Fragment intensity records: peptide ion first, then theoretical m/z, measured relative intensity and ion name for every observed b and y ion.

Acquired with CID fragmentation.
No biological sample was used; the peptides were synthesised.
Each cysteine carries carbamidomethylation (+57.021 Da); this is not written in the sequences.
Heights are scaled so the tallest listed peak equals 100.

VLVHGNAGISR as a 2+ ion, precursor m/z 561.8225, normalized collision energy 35
1023.57 / 1% "y10", 948.53 / 2% "b10", 910.49 / 16% "y9", 861.49 / 5% "b9",
811.42 / 53% "y8", 748.41 / 2% "b8", 691.39 / 5% "b7", 674.36 / 91% "y7",
620.35 / 4% "b6", 617.34 / 12% "y6", 512.29 / 14% "y10^2", 506.31 / 5% "b5",
503.29 / 7% "y5", 474.77 / 1% "b10^2", 455.75 / 87% "y9^2", 449.29 / 22% "b4",
432.26 / 9% "y4", 431.25 / 1% "b9^2", 406.21 / 100% "y8^2", 375.24 / 2% "y3",
374.71 / 1% "b8^2", 346.20 / 1% "b7^2", 312.23 / 3% "b3", 309.17 / 1% "y6^2",
262.15 / 4% "y2", 253.66 / 1% "b5^2", 252.15 / 1% "y5^2", 213.16 / 14% "b2",
175.12 / 1% "y1"

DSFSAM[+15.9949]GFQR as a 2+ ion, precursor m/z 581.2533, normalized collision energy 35
987.39 / 16% "b9", 959.44 / 7% "y8", 859.33 / 11% "b8", 812.37 / 85% "y7",
725.34 / 47% "y6", 712.26 / 5% "b7", 655.24 / 31% "b6", 654.30 / 57% "y5",
523.74 / 6% "y9^2", 508.20 / 18% "b5", 507.27 / 55% "y4", 480.22 / 100% "y8^2",
450.25 / 9% "y3", 437.17 / 15% "b4", 406.69 / 4% "y7^2", 363.17 / 1% "y6^2",
350.13 / 7% "b3", 327.66 / 1% "y5^2", 303.18 / 17% "y2", 203.07 / 2% "b2",
175.12 / 6% "y1"

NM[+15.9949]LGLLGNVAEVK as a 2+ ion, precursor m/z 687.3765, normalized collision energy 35
1259.70 / 1% "y12", 1227.64 / 11% "b12", 1128.57 / 10% "b11", 1112.67 / 39% "y11",
999.58 / 58% "y10", 999.53 / 58% "b10", 942.56 / 14% "y9", 928.49 / 8% "b9",
829.48 / 55% "y8", 829.42 / 55% "b8", 716.39 / 100% "y7", 715.38 / 5% "b7",
659.37 / 33% "y6", 658.36 / 35% "b6", 630.36 / 10% "y12^2", 545.33 / 21% "y5",
545.28 / 21% "b5", 500.30 / 3% "y10^2", 446.26 / 14% "y4", 432.19 / 8% "b4",
415.24 / 4% "y8^2", 375.22 / 19% "y3", 375.17 / 19% "b3", 330.19 / 2% "y6^2",
262.09 / 16% "b2", 246.18 / 6% "y2"

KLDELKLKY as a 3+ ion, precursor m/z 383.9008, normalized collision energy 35
908.51 / 1% "y7", 840.52 / 2% "b7", 793.48 / 1% "y6", 727.43 / 1% "b6",
664.44 / 1% "y5", 599.34 / 2% "b5", 551.36 / 4% "y4", 511.30 / 47% "y8^2",
486.26 / 22% "b4", 454.76 / 11% "y7^2", 423.26 / 11% "y3", 420.76 / 2% "b7^2",
397.24 / 7% "y6^2", 357.21 / 4% "b3", 332.72 / 100% "y5^2", 310.18 / 2% "y2",
300.17 / 1% "b5^2", 243.63 / 1% "b4^2", 242.19 / 5% "b2", 212.13 / 1% "y3^2",
182.08 / 9% "y1", 179.11 / 1% "b3^2", 155.59 / 1% "y2^2"

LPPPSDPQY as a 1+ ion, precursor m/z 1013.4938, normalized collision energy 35
900.41 / 32% "y8", 832.42 / 6% "b8", 803.36 / 100% "y7", 706.30 / 4% "y6",
704.36 / 1% "b7", 609.25 / 1% "y5", 607.31 / 63% "b6", 522.22 / 1% "y4",
492.28 / 1% "b5", 407.19 / 6% "y3", 405.25 / 1% "b4", 310.14 / 1% "y2",
308.20 / 1% "b3"

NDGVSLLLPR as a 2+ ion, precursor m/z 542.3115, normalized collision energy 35
969.57 / 1% "y9", 909.50 / 1% "b9", 854.55 / 15% "y8", 812.45 / 20% "b8",
797.52 / 5% "y7", 699.37 / 51% "b7", 698.46 / 100% "y6", 611.42 / 11% "y5",
586.28 / 8% "b6", 498.34 / 25% "y4", 485.29 / 1% "y9^2", 473.20 / 5% "b5",
399.27 / 1% "y7^2", 386.17 / 47% "b4", 385.26 / 43% "y3", 349.73 / 1% "y6^2",
306.22 / 1% "y5^2", 287.10 / 16% "b3", 272.17 / 34% "y2", 230.08 / 11% "b2",
175.12 / 2% "y1"

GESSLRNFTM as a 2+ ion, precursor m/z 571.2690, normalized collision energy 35
992.48 / 45% "b9", 955.47 / 16% "y8", 891.43 / 55% "b8", 868.43 / 9% "y7",
781.40 / 9% "y6", 744.36 / 8% "b7", 668.32 / 23% "y5", 630.32 / 17% "b6",
542.76 / 2% "y9^2", 512.22 / 6% "y4", 496.74 / 100% "b9^2", 478.24 / 33% "y8^2",
474.22 / 20% "b5", 446.22 / 7% "b8^2", 434.72 / 1% "y7^2", 398.17 / 3% "y3",
391.20 / 1% "y6^2", 361.14 / 1% "b4", 274.10 / 4% "b3", 251.11 / 31% "y2",
187.07 / 7% "b2"

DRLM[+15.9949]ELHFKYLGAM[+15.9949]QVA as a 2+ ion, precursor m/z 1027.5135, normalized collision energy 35
1782.89 / 1% "y15", 1737.85 / 1% "b14", 1669.81 / 1% "y14", 1590.81 / 2% "b13",
1522.77 / 1% "y13", 1519.77 / 2% "b12", 1462.75 / 10% "b11", 1393.73 / 2% "y12",
1349.67 / 8% "b10", 1280.65 / 5% "y11", 1186.60 / 13% "b9", 1143.59 / 6% "y10",
1058.51 / 8% "b8", 996.52 / 100% "y9", 982.99 / 35% "b16^2", 970.00 / 22% "y16^2",
933.46 / 13% "b15^2", 911.44 / 12% "b7", 891.95 / 3% "y15^2", 869.43 / 9% "b14^2",
868.42 / 8% "y8", 835.41 / 1% "y14^2", 795.91 / 2% "b13^2", 774.38 / 7% "b6",
760.39 / 2% "b12^2", 731.88 / 1% "b11^2", 705.36 / 4% "y7", 697.37 / 1% "y12^2",
675.34 / 1% "b10^2", 661.30 / 5% "b5", 592.28 / 1% "y6", 572.30 / 1% "y10^2",
535.25 / 1% "y5", 532.25 / 1% "b4", 464.22 / 1% "y4", 385.22 / 1% "b3",
317.18 / 1% "y3"

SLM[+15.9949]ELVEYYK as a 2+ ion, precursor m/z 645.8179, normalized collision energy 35
1203.60 / 1% "y9", 1144.52 / 8% "b9", 1090.51 / 27% "y8", 981.46 / 8% "b8",
943.48 / 26% "y7", 818.40 / 10% "b7", 814.43 / 16% "y6", 701.35 / 40% "y5",
689.35 / 17% "b6", 602.30 / 42% "y9^2", 602.28 / 42% "y4", 590.29 / 17% "b5",
545.76 / 100% "y8^2", 477.20 / 6% "b4", 473.24 / 18% "y3", 407.72 / 1% "y6^2",
351.18 / 1% "y5^2", 348.16 / 3% "b3", 310.18 / 7% "y2", 201.12 / 2% "b2"